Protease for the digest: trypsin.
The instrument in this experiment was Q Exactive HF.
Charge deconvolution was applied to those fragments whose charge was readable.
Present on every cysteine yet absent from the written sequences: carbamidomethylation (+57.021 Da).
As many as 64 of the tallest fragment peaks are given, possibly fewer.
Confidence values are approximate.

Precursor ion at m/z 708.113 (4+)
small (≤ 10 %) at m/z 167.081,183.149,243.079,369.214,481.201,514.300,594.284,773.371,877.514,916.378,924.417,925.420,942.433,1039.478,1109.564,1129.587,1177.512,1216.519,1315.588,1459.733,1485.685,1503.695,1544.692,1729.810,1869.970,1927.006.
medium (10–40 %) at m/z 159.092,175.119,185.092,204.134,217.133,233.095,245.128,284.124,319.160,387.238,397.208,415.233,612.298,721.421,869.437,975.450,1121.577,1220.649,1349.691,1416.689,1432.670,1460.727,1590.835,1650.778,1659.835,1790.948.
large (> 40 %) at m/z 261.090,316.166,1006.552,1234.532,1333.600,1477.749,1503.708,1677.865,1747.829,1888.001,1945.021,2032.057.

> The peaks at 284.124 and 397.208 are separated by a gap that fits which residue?
That is a gap of 113.084, so it matches leucine or isoleucine (L/I) (residue mass 113.084).

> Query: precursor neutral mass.
2828.423 Da, which is the difference m/z − 1.00728 multiplied by 4.

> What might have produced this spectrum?
PADISQWSGPLSLQEVDERPQHALR (firm, 99%)

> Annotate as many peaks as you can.
| m/z | ion |
|---|---|
| 175.119 | y1 +R |
| 877.514 | y7 |
| 1006.552 | y8 +E |
| 1121.577 | y9 +D |
| 1220.649 | y10 +V |
| 1349.691 | y11 +E |
| 1477.749 | y12 +Q |
| 1590.835 | y13 +L |
| 1677.865 | y14 +S |
| 1790.948 | y15 +L |
| 1888.001 | y16 +P |
| 1945.021 | y17 +G |
| 2032.057 | y18 +S |
| 1109.564 | y19 2+ +W |
| 284.124 | b3 +PAD |
| 397.208 | b4 +I |
| 612.298 | b6 +SQ |
| 942.433 | b9 +WSG |
| 1039.478 | b10 +P |
| 1459.733 | y12-H2O |
| 1460.727 | y12-NH3 |
| 1927.006 | y17-H2O |
| 594.284 | b6-H2O |
| 924.417 | b9-H2O |
| 369.214 | a4 |
| 159.092 | immonium W |
| 925.420 | b9-H2O 13C |

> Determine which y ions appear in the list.
y1, y7, y8, y9, y10, y11, y12, y13, y14, y15, y16, y17, y18 and y19.

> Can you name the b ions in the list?
b3, b4, b6, b9 and b10.

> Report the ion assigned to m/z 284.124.
The peak at m/z 284.124 belongs to b3, i.e. the first 3 residues (PAD), charge 1+.

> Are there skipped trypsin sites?
None present.